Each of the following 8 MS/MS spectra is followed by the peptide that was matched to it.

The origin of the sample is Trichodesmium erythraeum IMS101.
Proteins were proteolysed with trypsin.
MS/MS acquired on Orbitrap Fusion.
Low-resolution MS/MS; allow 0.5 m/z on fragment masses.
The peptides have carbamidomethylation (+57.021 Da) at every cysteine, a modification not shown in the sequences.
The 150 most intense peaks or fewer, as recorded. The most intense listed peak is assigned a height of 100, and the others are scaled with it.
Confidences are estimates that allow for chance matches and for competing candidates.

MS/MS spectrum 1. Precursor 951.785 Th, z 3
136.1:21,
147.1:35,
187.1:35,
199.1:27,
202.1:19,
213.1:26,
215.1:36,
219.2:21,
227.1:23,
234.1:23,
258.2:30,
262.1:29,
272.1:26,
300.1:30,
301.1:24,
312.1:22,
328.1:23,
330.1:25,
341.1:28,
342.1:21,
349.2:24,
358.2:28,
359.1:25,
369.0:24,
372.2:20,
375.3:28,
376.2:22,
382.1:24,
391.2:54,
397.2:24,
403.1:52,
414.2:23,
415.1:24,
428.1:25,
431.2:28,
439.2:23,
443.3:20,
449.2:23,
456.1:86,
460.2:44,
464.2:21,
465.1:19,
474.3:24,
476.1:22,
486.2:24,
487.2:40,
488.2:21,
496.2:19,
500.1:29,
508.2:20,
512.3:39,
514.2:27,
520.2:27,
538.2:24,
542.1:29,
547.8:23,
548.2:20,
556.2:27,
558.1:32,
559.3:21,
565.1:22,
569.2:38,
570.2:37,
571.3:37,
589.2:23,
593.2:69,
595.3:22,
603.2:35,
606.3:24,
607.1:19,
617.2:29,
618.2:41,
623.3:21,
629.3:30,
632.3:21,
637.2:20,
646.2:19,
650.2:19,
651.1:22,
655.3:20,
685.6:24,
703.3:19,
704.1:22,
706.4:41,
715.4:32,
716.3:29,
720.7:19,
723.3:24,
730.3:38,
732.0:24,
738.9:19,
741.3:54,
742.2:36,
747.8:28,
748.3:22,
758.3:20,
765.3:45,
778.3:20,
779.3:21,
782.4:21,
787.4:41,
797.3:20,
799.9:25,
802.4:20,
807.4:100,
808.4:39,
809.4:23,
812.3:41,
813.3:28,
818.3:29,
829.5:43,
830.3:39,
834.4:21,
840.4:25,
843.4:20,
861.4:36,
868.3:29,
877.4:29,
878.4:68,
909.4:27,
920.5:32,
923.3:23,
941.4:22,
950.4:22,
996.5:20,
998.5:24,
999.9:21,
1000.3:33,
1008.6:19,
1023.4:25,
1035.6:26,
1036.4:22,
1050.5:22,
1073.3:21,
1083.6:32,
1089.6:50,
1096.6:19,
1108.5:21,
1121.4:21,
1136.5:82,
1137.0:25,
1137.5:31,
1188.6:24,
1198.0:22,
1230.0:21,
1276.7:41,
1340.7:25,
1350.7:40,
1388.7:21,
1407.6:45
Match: TCEIFNIPDQDLGDVTDITIDETTK
Confidence: secure
Explained intensity: 19%
Bonds covered: 16 of 24
Observed mass: 2852.333 Da
Fragment ions: 147.1 (y(1)) | 234.1 (a(2)) | 262.1 (b(2)) | 349.2 (y(3)) | 391.2 (b(3)) | 593.2 (y(5)) | 706.4 (y(6)) | 748.3 (b(6)-NH3) | 765.3 (b(6)) | 807.4 (y(7)) | 808.4 (y(7) 13C) | 818.3 (y(15)^2) | 878.4 (b(7)) | 920.5 (y(8)) | 1035.6 (y(9)) | 1136.5 (y(10)) | 1188.6 (b(21)^2) | 1350.7 (y(12)) | 1407.6 (y(13))

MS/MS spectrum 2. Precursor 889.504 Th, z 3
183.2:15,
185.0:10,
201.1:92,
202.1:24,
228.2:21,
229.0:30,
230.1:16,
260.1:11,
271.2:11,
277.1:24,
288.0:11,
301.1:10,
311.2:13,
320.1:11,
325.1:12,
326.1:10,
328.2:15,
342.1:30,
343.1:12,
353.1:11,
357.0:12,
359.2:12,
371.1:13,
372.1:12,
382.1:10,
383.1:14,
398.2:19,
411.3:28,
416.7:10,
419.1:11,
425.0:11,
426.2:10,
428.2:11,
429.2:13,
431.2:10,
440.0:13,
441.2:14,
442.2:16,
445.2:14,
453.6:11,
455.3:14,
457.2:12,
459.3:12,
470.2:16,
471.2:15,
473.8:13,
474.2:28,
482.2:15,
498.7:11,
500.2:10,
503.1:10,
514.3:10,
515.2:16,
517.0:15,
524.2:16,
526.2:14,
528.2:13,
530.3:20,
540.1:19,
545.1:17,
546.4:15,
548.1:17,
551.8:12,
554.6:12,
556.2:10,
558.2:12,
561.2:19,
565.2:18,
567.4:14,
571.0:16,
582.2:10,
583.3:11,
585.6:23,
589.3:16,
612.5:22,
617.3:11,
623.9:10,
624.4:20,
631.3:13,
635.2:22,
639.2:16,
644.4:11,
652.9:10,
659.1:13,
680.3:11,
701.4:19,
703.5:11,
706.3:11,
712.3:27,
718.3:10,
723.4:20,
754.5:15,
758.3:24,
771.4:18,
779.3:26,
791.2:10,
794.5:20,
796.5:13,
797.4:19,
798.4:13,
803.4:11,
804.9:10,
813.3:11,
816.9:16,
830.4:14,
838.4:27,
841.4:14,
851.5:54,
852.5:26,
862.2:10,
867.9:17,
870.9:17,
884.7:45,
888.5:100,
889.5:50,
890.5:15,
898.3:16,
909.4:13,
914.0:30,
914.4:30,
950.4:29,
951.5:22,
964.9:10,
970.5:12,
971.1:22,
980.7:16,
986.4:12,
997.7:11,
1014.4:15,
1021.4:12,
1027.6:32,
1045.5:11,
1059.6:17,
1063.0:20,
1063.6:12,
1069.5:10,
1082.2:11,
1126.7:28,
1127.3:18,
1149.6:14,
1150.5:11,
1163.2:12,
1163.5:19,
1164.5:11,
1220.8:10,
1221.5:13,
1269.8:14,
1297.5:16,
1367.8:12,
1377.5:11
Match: DLLSLANLNSEELKEILQLAAQLK
Confidence: secure
Explained intensity: 20%
Bonds covered: 15 of 23
Observed mass: 2665.490 Da
Fragment ions: 201.1 (a(2)) | 229.0 (b(2)) | 260.1 (y(2)) | 342.1 (b(3)) | 411.3 (b(4)-H2O) | 429.2 (b(4)) | 459.3 (y(4)) | 530.3 (y(5)) | 771.4 (y(7)) | 851.5 (y(23)^3) | 884.7 (y(8)) | 914.4 (y(16)^2) | 997.7 (y(9)) | 1027.6 (y(18)^2) | 1063.0 (y(19)^2) | 1126.7 (y(10)) | 1163.2 (y(21)^2) | 1367.8 (y(12))

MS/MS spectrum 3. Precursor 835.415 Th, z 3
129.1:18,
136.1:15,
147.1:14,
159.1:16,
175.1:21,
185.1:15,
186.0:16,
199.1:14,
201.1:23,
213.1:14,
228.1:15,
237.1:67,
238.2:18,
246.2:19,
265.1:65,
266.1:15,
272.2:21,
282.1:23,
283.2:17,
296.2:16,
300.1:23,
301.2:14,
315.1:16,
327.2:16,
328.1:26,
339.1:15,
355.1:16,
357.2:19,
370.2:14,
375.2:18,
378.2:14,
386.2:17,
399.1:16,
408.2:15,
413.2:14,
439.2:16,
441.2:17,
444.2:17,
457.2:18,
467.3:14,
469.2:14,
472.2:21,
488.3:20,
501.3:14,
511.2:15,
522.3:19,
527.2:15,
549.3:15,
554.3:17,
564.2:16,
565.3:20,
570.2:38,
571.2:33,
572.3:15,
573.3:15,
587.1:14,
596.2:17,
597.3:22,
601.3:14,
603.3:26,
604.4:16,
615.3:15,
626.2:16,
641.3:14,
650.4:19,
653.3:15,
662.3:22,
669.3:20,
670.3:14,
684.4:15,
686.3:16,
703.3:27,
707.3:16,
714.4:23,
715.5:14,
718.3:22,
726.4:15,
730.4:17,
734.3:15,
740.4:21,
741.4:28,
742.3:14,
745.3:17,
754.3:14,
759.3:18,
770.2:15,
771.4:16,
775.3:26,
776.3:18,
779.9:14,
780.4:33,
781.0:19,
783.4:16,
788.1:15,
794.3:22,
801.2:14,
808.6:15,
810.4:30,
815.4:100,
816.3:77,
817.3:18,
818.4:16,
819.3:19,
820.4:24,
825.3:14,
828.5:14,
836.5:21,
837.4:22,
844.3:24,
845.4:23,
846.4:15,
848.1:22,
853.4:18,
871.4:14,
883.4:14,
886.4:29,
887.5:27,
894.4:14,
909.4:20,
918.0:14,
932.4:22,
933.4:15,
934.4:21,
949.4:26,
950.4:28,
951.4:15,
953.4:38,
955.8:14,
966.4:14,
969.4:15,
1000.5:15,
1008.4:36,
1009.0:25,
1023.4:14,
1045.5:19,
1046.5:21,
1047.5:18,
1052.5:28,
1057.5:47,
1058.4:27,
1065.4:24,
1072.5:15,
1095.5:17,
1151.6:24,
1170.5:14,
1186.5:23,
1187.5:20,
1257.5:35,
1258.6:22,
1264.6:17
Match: TYIWSANIGGAIAEGNAPDDLEVK
Confidence: secure
Explained intensity: 27%
Bonds covered: 16 of 23
Observed mass: 2503.223 Da
Fragment ions: 136.1 (imm Y) | 147.1 (y(1)) | 159.1 (imm W) | 228.1 (y(2)-H2O) | 237.1 (a(2)) | 246.2 (y(2)) | 265.1 (b(2)) | 357.2 (y(3)-H2O) | 375.2 (y(3)) | 378.2 (b(3)) | 488.3 (y(4)) | 564.2 (b(4)) | 603.3 (y(5)) | 718.3 (y(6)) | 815.4 (y(7)) | 819.3 (b(7)-NH3) | 886.4 (y(8)) | 932.4 (b(8)-NH3) | 933.4 (b(8)-NH3 13C) | 949.4 (b(8)) | 1000.5 (y(9)) | 1009.0 (b(20)^2) | 1045.5 (b(10)-H2O) | 1046.5 (b(10)-NH3) | 1057.5 (y(10)) | 1058.4 (y(10) 13C) | 1065.4 (b(21)^2) | 1186.5 (y(11)) | 1187.5 (y(11) 13C) | 1257.5 (y(12)) | 1258.6 (y(12) 13C)

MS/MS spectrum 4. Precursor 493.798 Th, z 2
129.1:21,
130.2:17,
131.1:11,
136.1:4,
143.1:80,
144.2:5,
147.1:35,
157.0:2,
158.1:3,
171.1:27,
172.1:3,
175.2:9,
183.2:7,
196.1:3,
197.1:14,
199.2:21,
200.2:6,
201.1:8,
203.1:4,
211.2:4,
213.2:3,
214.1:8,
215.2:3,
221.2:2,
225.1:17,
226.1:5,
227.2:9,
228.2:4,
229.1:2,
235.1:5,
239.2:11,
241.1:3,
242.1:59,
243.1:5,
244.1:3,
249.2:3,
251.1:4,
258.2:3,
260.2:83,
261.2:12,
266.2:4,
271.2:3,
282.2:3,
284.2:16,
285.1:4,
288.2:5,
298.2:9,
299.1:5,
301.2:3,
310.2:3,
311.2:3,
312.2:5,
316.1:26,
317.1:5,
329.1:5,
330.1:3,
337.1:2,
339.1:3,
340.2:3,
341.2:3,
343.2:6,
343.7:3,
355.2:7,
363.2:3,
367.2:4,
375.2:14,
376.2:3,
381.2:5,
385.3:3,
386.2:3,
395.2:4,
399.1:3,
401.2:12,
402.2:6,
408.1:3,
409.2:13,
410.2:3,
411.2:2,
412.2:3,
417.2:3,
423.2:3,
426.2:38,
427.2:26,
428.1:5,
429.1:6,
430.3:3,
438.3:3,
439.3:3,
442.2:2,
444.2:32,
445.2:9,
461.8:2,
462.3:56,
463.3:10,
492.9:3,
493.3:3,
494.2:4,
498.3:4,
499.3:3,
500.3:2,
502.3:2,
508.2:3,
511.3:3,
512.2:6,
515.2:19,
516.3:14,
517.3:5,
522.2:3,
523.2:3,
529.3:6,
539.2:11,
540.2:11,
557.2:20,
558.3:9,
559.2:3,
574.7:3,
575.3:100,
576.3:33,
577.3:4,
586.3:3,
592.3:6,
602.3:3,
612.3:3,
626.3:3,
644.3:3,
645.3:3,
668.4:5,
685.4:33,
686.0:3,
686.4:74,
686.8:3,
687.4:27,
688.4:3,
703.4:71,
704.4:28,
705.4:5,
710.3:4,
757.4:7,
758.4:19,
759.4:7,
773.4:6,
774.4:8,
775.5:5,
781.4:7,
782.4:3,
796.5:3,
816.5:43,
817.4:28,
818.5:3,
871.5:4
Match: GLIQISDIK
Confidence: secure
Explained intensity: 44%
Bonds covered: 7 of 8
Observed mass: 985.581 Da
Fragment ions: 129.1 (y(1)-H2O) | 143.1 (a(2)) | 147.1 (y(1)) | 171.1 (b(2)) | 242.1 (y(2)-H2O) | 260.2 (y(2)) | 266.2 (b(3)-H2O) | 284.2 (b(3)) | 375.2 (y(3)) | 376.2 (y(3) 13C) | 395.2 (b(4)-NH3) | 412.2 (b(4)) | 462.3 (y(4)) | 463.3 (y(4) 13C) | 575.3 (y(5)) | 576.3 (y(5) 13C) | 612.3 (b(6)) | 703.4 (y(6)) | 704.4 (y(6) 13C) | 816.5 (y(7)) | 817.4 (y(7) 13C)

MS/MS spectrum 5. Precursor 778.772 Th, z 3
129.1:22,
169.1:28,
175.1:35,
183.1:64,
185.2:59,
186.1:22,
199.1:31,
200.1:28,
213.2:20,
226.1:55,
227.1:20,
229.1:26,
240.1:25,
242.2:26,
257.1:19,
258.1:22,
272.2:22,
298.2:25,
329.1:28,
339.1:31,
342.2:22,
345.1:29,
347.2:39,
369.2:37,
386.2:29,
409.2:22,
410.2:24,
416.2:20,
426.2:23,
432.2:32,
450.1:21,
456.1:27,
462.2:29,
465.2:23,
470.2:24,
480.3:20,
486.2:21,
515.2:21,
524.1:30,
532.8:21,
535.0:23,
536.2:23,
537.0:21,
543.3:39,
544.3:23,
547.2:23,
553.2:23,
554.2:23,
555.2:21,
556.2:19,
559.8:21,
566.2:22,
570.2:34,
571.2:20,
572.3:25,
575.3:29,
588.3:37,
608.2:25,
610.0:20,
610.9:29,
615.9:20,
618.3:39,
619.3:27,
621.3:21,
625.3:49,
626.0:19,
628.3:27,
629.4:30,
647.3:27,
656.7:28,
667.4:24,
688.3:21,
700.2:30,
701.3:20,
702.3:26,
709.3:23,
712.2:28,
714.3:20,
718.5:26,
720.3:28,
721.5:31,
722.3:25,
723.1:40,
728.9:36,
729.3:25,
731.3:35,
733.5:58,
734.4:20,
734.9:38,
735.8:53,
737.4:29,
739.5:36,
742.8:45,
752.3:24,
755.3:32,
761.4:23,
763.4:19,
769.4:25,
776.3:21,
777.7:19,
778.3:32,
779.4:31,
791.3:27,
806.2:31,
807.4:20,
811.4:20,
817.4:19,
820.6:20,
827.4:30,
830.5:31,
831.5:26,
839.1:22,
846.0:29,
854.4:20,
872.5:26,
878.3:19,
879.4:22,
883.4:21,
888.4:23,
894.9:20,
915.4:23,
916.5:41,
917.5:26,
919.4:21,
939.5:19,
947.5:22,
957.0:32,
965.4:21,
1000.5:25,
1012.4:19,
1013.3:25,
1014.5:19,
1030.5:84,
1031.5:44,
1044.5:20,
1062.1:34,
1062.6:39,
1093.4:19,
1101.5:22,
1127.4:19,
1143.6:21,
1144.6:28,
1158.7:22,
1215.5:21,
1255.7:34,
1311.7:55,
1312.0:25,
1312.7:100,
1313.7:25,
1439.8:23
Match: IVPISQEQKPAIGGNNILDSIK
Confidence: secure
Explained intensity: 17%
Bonds covered: 13 of 21
Observed mass: 2333.294 Da
Fragment ions: 129.1 (y(1)-H2O) | 185.2 (a(2)) | 213.2 (b(2)) | 242.2 (y(2)-H2O) | 347.2 (y(3)) | 462.2 (y(4)) | 572.3 (y(11)^2) | 575.3 (y(5)) | 608.2 (y(12)^2) | 621.3 (b(6)-NH3) | 656.7 (y(13)^2) | 688.3 (y(6)) | 720.3 (y(14)^2) | 916.5 (y(8)) | 917.5 (y(8) 13C) | 957.0 (y(18)^2) | 1013.3 (y(19)^2) | 1030.5 (y(10)) | 1031.5 (y(10) 13C) | 1143.6 (y(11)) | 1311.7 (y(13)) | 1439.8 (y(14))

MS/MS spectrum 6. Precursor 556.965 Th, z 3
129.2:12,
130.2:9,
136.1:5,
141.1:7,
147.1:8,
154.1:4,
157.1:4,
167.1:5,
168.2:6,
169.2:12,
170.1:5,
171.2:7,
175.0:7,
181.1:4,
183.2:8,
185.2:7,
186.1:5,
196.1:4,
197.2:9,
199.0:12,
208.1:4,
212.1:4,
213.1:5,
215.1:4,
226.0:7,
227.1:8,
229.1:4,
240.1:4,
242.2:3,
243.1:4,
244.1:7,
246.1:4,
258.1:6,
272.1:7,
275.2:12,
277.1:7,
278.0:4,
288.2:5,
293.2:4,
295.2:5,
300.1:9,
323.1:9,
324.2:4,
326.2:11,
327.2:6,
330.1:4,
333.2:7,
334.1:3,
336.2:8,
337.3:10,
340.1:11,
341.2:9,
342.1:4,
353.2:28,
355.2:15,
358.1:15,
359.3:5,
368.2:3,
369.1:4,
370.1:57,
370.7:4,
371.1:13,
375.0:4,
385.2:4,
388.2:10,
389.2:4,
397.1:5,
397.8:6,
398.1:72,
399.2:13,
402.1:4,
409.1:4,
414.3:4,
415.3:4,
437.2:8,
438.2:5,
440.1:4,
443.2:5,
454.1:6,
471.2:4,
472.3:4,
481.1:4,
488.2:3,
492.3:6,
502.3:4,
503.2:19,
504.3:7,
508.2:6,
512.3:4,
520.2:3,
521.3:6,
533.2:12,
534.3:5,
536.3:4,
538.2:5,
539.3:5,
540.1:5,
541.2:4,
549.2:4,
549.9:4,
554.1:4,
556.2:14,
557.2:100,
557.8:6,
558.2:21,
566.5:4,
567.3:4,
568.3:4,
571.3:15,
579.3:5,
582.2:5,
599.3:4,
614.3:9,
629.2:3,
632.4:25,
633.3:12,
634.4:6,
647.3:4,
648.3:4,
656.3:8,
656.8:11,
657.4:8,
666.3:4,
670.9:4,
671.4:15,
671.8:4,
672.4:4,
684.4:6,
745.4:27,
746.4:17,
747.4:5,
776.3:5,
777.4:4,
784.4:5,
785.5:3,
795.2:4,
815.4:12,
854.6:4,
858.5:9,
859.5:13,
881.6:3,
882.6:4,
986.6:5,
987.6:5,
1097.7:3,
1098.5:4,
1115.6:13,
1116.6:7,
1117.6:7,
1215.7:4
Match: ENNPVEQLIEDIKK
Confidence: secure
Explained intensity: 21%
Bonds covered: 11 of 13
Observed mass: 1667.873 Da
Fragment ions: 147.1 (y(1)) | 226.0 (b(2)-H2O) | 244.1 (b(2)) | 258.1 (y(2)-NH3) | 275.2 (y(2)) | 330.1 (a(3)) | 340.1 (b(3)-H2O) | 358.1 (b(3)) | 359.3 (b(3) 13C) | 388.2 (y(3)) | 437.2 (b(4)-H2O) | 503.2 (y(4)) | 504.3 (y(4) 13C) | 554.1 (b(5)) | 614.3 (y(5)-H2O) | 632.4 (y(5)) | 633.3 (y(5) 13C) | 656.3 (y(11)^2) | 745.4 (y(6)) | 746.4 (y(6) 13C) | 858.5 (y(7)) | 986.6 (y(8)) | 1115.6 (y(9)) | 1116.6 (y(9) 13C)

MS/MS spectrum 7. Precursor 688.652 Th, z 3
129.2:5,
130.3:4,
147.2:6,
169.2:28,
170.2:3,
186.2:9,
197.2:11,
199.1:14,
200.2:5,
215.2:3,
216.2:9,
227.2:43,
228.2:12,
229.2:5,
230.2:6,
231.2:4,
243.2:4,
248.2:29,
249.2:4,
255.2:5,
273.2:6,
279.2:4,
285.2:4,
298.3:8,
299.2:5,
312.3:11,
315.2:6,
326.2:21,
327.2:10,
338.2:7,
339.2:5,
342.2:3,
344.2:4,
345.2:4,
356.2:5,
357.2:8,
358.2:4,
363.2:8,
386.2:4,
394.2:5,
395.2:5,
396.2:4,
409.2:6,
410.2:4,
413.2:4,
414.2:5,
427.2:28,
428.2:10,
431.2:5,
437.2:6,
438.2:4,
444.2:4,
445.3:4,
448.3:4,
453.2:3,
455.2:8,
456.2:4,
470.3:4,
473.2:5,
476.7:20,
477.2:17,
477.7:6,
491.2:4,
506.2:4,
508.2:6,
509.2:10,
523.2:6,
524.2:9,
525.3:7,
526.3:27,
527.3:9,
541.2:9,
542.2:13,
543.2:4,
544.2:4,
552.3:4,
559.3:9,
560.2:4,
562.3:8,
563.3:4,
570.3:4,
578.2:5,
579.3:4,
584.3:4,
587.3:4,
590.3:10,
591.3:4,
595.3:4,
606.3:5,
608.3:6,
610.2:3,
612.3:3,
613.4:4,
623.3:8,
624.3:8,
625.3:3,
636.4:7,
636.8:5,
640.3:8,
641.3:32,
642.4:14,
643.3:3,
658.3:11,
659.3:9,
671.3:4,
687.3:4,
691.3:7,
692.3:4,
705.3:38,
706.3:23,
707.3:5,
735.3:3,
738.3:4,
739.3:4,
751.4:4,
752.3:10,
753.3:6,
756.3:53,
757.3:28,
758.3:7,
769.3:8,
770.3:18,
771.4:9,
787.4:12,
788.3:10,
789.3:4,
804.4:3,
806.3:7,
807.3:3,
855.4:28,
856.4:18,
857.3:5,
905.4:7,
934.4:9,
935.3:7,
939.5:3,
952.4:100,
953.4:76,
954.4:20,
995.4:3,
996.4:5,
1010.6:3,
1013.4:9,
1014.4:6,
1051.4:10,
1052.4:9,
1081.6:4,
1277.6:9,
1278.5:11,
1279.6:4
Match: ANSASQVEPEVPVDDYDTK
Confidence: secure
Explained intensity: 46%
Bonds covered: 16 of 18
Observed mass: 2062.934 Da
Fragment ions: 147.2 (y(1)) | 186.2 (b(2)) | 216.2 (b(5)^2) | 248.2 (y(2)) | 273.2 (b(3)) | 326.2 (b(4)-H2O) | 344.2 (b(4)) | 363.2 (y(3)) | 413.2 (b(5)-H2O) | 431.2 (b(5)) | 476.7 (y(8)^2) | 508.2 (y(4)-H2O) | 509.2 (y(4)-NH3) | 526.3 (y(4)) | 527.3 (y(4) 13C) | 541.2 (b(6)-H2O) | 542.2 (b(6)-NH3) | 543.2 (b(6)-NH3 13C) | 559.3 (b(6)) | 560.2 (b(6) 13C) | 623.3 (y(5)-H2O) | 640.3 (b(7)-H2O) | 641.3 (y(5)) | 642.4 (y(5) 13C) | 658.3 (b(7)) | 738.3 (y(6)-H2O) | 756.3 (y(6)) | 757.3 (y(6) 13C) | 769.3 (b(8)-H2O) | 770.3 (b(8)-NH3 or b(15)^2) | 787.4 (b(8)) | 855.4 (y(7)) | 856.4 (y(7) 13C) | 952.4 (y(8)) | 953.4 (y(8) 13C) | 1013.4 (b(10)) | 1014.4 (b(10) 13C) | 1051.4 (y(9)) | 1277.6 (y(11))

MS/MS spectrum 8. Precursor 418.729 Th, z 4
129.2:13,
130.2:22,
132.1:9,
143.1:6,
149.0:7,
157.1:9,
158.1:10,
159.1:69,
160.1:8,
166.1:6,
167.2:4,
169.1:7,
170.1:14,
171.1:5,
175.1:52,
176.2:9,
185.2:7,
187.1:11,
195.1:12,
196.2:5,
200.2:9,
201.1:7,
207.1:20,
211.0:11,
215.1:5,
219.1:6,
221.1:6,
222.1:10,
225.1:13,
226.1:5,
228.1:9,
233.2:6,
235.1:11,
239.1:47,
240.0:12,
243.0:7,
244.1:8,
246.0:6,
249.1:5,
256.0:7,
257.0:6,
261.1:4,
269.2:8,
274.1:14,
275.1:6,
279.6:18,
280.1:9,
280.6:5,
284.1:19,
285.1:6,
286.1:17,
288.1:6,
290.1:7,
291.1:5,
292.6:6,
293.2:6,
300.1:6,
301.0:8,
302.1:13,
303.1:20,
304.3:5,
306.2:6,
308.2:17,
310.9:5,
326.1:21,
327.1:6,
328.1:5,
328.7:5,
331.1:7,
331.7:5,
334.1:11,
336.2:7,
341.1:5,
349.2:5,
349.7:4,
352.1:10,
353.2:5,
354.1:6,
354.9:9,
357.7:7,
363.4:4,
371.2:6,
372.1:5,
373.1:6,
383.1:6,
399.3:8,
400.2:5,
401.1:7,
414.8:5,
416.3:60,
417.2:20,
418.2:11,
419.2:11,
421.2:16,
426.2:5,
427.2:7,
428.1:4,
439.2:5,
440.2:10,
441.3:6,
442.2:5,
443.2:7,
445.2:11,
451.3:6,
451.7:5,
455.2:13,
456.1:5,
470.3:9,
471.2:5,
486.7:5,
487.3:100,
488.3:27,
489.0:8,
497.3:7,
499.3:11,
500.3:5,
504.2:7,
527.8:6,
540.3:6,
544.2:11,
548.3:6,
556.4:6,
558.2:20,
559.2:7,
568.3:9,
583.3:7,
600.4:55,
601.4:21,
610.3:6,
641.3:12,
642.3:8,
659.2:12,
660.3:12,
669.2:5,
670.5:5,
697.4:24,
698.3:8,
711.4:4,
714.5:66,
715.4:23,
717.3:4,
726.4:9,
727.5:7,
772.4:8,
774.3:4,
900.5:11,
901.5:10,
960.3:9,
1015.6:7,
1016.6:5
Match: LTHSFADWNLALKR
Confidence: secure
Explained intensity: 41%
Bonds covered: 11 of 13
Observed mass: 1670.887 Da
Fragment ions: 157.1 (y(1)-H2O) | 158.1 (y(1)-NH3) | 159.1 (imm W) | 175.1 (y(1)) | 187.1 (a(2)) | 215.1 (b(2)) | 244.1 (y(4)^2) | 286.1 (y(2)-NH3) | 303.1 (y(2)) | 334.1 (b(3)-H2O) | 352.1 (b(3)) | 416.3 (y(3)) | 417.2 (y(3) 13C) | 421.2 (b(4)-H2O) | 439.2 (b(4)) | 470.3 (y(4)-NH3) | 487.3 (y(4)) | 488.3 (y(4) 13C) | 568.3 (b(5)-H2O) | 600.4 (y(5)) | 601.4 (y(5) 13C) | 697.4 (y(6)-NH3) | 698.3 (y(6)-NH3 13C) | 714.5 (y(6)) | 715.4 (y(6) 13C) | 772.4 (b(7)) | 900.5 (y(7)) | 1015.6 (y(8)) | 1016.6 (y(8) 13C)